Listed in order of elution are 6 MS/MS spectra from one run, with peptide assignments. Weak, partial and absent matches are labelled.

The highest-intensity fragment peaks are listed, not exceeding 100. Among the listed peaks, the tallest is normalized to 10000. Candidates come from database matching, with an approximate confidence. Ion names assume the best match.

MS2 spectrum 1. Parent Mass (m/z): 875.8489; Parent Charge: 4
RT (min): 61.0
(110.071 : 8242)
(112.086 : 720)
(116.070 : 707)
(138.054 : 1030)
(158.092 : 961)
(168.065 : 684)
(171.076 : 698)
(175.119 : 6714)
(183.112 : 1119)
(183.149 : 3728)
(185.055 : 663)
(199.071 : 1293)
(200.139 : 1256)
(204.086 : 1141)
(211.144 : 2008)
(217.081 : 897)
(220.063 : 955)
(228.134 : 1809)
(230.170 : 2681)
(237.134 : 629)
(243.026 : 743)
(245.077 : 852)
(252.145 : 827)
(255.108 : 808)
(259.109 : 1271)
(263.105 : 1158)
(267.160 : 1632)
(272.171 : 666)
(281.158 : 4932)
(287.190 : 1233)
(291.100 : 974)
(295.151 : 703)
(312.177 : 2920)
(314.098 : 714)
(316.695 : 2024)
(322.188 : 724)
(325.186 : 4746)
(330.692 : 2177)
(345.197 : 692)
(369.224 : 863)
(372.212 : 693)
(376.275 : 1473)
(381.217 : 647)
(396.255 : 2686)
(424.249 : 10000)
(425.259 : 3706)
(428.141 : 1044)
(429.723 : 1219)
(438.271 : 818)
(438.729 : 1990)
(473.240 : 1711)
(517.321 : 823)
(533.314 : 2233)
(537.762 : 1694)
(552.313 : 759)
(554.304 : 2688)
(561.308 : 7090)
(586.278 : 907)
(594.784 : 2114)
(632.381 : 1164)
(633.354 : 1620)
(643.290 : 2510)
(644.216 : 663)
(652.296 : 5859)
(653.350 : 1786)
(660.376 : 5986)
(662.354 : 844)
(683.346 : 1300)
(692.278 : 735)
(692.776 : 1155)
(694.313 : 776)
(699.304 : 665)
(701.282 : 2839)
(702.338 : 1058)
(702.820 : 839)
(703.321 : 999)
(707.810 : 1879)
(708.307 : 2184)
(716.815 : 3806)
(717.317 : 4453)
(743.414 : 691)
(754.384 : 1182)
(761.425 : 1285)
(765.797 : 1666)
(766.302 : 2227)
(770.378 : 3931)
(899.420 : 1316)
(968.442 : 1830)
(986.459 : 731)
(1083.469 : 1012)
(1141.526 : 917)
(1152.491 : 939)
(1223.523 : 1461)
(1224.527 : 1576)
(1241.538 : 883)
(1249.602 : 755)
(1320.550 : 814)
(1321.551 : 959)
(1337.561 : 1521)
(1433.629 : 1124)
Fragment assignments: b2 424.249 | imm H 110.071 | b3 561.308 | y1 175.119 | b4 660.376 | b10-98^2+ 652.296 | b3^2+ 281.158 | internal PLN 325.186 | b11-98^2+ iso1 717.317 | y6 770.378 | b11-98^2+ 716.815 | internal PL-28 183.149 | y3 425.259 | y2 312.177 | b10^2+ 701.282 | y4 554.304 | a2 396.255 | cleaved tag 230.170 | a3 533.314 | b4^2+ 330.692 | b9-98^2+ 594.784 | internal PL 211.144 | b6^2+ 438.729 | y8-98 968.442 | internal LN 228.134 | b7-98^2+ 473.240 | b8-98^2+ 537.762 | y7 899.420 | y5 683.346 | internal TD-18 199.071 | b5 761.425 | internal LN-28 200.139 | b1 287.190 | b6-18^2+ 429.723 | a4 632.381 | b10-17^2+ 692.776 | y9-98 1083.469 | y1-17 158.092 | internal TD 217.081 | internal DE 245.077 | internal PLNL 438.271 | internal PLNLN 552.313 | b10-18^2+ 692.278 | imm R-17 112.086 | y2-17 295.151 | b5-18^2+ 372.212 | b5-18 743.414 | b5^2+ 381.217 | internal HV 237.134
Sequence: (+229.16)-GHHVTDS(+79.97)ENDEPLNLNAS(+79.97)DS(+79.97)ESEELHR
Reliability: fairly high, 95%
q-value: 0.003

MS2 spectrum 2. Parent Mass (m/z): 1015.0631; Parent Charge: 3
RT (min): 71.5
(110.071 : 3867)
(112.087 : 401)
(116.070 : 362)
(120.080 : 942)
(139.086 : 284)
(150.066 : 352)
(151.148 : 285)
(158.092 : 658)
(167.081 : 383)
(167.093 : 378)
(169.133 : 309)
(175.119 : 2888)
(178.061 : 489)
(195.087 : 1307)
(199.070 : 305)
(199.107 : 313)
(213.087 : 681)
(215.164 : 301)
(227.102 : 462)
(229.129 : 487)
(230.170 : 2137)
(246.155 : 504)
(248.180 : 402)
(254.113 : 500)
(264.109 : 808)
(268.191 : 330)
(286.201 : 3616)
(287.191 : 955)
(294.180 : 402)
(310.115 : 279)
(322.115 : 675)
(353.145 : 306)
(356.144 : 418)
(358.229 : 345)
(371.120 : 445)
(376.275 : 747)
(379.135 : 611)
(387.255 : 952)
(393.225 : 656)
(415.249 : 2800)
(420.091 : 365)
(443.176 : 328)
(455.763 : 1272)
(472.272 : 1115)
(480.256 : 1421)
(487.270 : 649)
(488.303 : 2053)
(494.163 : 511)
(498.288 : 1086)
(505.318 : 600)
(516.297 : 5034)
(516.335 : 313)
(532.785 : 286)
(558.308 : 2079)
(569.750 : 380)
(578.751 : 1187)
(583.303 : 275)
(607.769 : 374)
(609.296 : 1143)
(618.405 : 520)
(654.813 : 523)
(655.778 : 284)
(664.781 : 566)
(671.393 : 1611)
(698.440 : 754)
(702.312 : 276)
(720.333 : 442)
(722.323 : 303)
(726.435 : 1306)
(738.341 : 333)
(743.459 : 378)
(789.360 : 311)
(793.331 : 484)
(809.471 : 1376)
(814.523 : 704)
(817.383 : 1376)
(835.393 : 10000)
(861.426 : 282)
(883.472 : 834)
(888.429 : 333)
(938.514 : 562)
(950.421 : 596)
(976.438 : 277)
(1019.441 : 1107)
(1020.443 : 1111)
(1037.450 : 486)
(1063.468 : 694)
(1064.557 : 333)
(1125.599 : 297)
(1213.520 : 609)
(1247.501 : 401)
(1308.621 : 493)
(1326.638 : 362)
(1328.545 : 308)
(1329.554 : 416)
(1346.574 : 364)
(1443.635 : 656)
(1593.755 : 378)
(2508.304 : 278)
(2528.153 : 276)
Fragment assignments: y7 835.393 | b3 516.297 | imm H 110.071 | y1 175.119 | b2 415.249 | cleaved tag 230.170 | a3 488.303 | y4 480.256 | b6-98 809.471 | y7-18 817.383 | internal GH 195.087 | b5 726.435 | y10-98^2+ 578.751 | y5 609.296 | y9-98 iso1 1020.443 | y9-98 1019.441 | b3-18 498.288 | b1 287.191 | a2 387.255 | imm F 120.080 | a5 698.440 | internal DP 213.087 | y1-17 158.092 | y3 393.225 | y11-98 1213.520 | y8 950.421 | y12-98^2+ 664.781 | b7-98 938.514 | y2 246.155 | y2-17 229.129 | internal PE 227.102 | y6-18 720.333 | internal PEE 356.144 | y12-98 iso1 1329.554 | imm R-17 112.087 | internal GH-28 167.093 | internal HS(+79.97)D 420.091 | y6 738.341 | internal PEES 443.176 | internal TP 199.107 | y12-98 1328.545 | internal DGH 310.115
Sequence: (+229.16)-GQTPLT(+79.97)EGS(+79.97)EDLDGHS(+79.97)DPEESFAR
Reliability: fairly high, 90%

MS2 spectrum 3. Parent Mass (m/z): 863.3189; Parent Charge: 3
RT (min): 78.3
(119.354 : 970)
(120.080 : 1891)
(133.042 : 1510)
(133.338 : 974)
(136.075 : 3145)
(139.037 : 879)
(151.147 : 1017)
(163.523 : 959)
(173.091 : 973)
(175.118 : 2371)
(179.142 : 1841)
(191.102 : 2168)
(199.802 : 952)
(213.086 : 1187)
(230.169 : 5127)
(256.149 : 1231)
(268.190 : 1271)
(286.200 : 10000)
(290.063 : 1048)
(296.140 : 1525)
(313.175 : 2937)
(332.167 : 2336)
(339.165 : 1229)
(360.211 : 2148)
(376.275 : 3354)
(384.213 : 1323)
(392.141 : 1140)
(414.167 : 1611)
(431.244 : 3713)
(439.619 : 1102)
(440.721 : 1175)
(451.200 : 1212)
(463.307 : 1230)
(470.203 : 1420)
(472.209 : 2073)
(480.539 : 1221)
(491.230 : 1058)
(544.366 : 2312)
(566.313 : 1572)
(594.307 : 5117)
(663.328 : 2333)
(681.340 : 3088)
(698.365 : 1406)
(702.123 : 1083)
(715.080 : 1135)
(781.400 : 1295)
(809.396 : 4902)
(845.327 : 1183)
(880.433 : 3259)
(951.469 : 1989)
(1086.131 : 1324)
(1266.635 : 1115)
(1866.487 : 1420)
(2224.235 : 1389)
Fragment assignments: cleaved tag 230.169 | b4 594.307 | b6 809.396 | b3 431.244 | b7 880.433 | imm Y 136.075 | b5 681.340 | b5-18 663.328 | y2 191.102 | b8 951.469 | a4 566.313 | imm C(cam) 133.042 | a6 781.400 | y2-18 173.091
Sequence: (+229.16)-GGSYSQAAC(+57.02)S(+79.97)DS(+79.97)AQGSDVS(+79.97)LTA
Reliability: very low, 25%
Competing matches: (+229.16)-GGSYSQAAC(+57.02)S(+79.97)DSAQGS(+79.97)DVS(+79.97)LTA, very low, 20%; (+229.16)-GGSYSQAAC(+57.02)S(+79.97)DS(+79.97)AQGS(+79.97)DVSLTA, very low, 20%; (+229.16)-GGSYSQAAC(+57.02)SDS(+79.97)AQGS(+79.97)DVS(+79.97)LTA, very low, 15%
The site of the modification is ambiguous.

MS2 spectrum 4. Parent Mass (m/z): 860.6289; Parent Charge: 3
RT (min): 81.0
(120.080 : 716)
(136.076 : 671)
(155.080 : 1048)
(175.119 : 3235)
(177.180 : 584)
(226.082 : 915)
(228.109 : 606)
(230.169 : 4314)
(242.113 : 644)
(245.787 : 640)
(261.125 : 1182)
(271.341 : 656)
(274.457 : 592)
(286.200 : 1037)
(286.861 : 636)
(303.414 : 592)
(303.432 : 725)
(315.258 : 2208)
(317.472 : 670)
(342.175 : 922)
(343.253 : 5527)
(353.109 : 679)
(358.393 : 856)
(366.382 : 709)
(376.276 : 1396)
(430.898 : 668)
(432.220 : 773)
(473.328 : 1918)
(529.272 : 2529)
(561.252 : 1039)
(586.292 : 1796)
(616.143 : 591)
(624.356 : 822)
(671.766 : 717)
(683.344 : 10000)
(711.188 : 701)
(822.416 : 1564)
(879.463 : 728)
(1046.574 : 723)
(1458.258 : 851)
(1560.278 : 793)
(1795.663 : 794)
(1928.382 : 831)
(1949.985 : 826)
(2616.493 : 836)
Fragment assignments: y7 683.344 | b1 343.253 | cleaved tag 230.169 | y1 175.119 | y5 529.272 | a1 315.258 | y6 586.292 | internal PG 155.080 | y7^2+ 342.175 | b4-98 624.356 | y4 432.220
Sequence: (+229.16)-LPS(+79.97)DT(+79.97)DDS(+79.97)DAS(+79.97)EDPGPGAER
Reliability: medium, 80%

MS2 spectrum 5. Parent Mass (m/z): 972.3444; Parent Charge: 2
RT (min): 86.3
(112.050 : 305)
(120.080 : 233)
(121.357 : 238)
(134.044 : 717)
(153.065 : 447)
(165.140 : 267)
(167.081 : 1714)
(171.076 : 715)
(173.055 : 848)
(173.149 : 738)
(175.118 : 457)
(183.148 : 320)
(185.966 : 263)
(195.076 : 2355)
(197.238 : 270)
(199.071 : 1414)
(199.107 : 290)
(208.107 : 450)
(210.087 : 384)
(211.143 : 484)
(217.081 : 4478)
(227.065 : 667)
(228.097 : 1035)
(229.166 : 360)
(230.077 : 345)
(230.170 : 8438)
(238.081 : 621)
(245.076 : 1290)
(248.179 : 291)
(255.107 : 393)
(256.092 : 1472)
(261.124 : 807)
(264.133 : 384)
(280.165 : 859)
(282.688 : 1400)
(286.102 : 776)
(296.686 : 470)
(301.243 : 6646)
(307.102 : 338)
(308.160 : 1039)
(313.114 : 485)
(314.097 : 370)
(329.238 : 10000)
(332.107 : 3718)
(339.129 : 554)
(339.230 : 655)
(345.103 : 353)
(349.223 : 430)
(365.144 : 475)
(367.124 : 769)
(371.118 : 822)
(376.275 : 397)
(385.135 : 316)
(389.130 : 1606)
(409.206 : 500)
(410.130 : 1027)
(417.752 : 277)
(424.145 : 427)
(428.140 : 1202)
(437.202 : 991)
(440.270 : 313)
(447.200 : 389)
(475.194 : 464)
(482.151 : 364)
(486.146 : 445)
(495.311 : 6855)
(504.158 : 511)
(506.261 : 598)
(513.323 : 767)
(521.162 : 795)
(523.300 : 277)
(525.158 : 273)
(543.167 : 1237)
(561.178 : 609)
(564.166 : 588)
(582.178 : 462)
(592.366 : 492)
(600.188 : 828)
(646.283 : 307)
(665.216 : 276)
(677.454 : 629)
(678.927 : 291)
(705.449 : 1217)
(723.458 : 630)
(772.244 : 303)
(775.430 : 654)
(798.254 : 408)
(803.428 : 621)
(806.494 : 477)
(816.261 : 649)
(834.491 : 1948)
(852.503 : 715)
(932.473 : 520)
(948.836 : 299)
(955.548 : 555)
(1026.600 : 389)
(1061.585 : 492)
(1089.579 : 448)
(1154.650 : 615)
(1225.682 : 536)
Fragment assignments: b1 329.238 | cleaved tag 230.170 | b3-98 495.311 | a1 301.243 | y2-98 217.081 | y3-98 332.107 | b6-98 834.491 | y4-98 389.130 | b5-98 705.449 | internal GD 173.055 | y1 134.044 | a5 775.430 | b5 803.428 | y6-98 561.178 | b6 932.473 | y5-98 504.158 | b4-98 592.366 | internal PL 211.143 | internal PS(+79.97)PL 475.194 | internal GDGD 345.103 | internal GDG 230.077 | internal PL-28 183.148
Sequence: (+229.16)-VPS(+79.97)PLEGS(+79.97)EGDGDT(+79.97)D
Reliability: fairly high, 95%
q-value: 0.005

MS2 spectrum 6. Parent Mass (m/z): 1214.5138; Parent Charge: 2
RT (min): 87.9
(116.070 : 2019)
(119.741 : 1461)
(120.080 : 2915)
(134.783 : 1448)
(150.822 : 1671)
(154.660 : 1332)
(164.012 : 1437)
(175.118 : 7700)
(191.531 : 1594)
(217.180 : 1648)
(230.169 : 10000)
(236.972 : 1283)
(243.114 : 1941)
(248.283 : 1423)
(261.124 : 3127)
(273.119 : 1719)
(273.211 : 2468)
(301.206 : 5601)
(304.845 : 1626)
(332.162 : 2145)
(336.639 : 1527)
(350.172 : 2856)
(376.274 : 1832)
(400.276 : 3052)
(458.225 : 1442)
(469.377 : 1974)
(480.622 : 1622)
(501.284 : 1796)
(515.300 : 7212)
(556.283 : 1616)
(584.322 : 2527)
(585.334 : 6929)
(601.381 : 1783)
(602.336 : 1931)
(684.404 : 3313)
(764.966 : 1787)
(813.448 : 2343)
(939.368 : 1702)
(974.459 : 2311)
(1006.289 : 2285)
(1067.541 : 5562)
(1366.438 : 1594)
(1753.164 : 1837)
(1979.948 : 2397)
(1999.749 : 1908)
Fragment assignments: cleaved tag 230.169 | y1 175.118 | b3 515.300 | y5 585.334 | b1 301.206 | y6 684.404 | b2 400.276 | b4-98 584.322 | a1 273.211 | y7 813.448 | y2-17 273.119
Sequence: (+229.16)-AVDS(+79.97)S(+79.97)S(+79.97)EEIEVEVPVVDR
Reliability: very low, 30%

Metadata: Source organism: Homo sapiens. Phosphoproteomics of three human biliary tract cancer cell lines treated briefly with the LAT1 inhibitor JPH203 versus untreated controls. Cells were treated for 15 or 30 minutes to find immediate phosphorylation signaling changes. Recorded for this sample: material: biliary tract cancer cells; strain: KKU-100; time: 15 min; extract: Fe(III)-IMAC phosphopeptide enrichment. The proteins were cleaved with trypsin. The spectra were recorded on Q Exactive.